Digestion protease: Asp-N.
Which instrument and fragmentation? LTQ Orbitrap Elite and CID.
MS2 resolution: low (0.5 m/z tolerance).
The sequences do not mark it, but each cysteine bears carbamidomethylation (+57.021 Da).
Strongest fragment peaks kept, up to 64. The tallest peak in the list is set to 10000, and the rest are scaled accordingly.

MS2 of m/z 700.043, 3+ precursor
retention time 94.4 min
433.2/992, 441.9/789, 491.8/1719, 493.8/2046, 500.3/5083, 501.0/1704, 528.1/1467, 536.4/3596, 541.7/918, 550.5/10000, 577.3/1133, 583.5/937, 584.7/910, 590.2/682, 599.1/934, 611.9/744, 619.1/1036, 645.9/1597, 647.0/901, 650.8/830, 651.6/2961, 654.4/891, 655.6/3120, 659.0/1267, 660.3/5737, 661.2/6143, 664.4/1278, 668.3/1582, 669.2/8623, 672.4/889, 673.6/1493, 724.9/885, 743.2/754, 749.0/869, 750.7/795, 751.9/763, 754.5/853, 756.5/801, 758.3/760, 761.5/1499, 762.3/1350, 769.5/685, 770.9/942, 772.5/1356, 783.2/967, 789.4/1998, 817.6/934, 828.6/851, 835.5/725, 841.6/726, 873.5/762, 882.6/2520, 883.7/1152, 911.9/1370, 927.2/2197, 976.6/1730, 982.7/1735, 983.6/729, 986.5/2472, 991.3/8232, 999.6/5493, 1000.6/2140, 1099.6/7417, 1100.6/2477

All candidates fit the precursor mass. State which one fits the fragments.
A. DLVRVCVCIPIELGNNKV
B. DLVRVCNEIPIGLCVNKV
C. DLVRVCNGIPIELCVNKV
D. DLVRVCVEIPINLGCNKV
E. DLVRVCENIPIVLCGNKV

Answer: E (DLVRVCENIPIVLCGNKV). Ion types: b and y; matched: 7 for A, 15 for B, 7 for C, 7 for D and 17 for E.

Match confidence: 99%
Interpreted peaks:
mz,ion
577.3,y5
789.4,y7
999.6,y9
500.3,y9++
758.3,y13++
583.5,b5
743.2,b6
986.5,b8
493.8,b8++
1099.6,b9
550.5,b9++
599.1,b10++
655.6,b11++
761.5,b13++
841.6,b14++
991.3,b17++
661.2,b17+++
672.4,y6-H2O
1000.6,y9 isotope
1100.6,b9 isotope